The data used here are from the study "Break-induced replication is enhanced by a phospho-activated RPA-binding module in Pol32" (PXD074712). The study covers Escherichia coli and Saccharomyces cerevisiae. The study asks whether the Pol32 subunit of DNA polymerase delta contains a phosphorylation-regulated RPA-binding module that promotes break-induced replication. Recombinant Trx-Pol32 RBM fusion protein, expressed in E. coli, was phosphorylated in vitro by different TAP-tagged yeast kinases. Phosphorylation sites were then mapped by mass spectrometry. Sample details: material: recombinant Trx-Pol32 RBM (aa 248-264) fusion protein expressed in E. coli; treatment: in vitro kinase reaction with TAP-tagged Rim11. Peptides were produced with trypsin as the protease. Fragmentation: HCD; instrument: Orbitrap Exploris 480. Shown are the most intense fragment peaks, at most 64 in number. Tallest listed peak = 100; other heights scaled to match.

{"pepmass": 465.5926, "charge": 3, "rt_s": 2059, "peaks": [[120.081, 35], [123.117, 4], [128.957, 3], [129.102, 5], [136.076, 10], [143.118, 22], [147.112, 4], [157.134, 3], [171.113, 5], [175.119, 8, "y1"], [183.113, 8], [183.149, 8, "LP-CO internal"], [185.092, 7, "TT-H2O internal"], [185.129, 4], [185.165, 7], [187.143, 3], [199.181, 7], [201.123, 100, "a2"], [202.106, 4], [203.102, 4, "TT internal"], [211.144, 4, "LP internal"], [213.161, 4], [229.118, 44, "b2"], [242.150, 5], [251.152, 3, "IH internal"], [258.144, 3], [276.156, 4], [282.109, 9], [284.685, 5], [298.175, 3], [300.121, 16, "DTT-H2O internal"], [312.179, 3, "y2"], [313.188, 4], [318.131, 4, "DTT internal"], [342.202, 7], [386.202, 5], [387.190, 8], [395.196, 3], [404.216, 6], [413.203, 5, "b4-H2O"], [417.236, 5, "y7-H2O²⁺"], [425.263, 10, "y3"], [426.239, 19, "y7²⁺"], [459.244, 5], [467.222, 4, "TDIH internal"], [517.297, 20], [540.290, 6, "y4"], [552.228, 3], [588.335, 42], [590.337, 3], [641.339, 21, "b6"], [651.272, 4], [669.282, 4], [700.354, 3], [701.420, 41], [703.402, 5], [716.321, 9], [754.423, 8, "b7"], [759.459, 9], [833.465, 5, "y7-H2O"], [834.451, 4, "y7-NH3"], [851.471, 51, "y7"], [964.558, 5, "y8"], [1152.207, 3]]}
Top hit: IDTTLPLTDIHR (secure)
Chemical formula: C61H103N17O20
Monoisotopic mass: 1393.7565 Da
Precursor error: -0.4 ppm
Intensity explained: 50%
Cleavages seen: 9 of 11
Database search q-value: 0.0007
Protein: Adenosine deaminase (add, Q8X661)
Position in protein: 2-13
Protein's organism: Escherichia coli
Residues the ladder does not order: I1-D2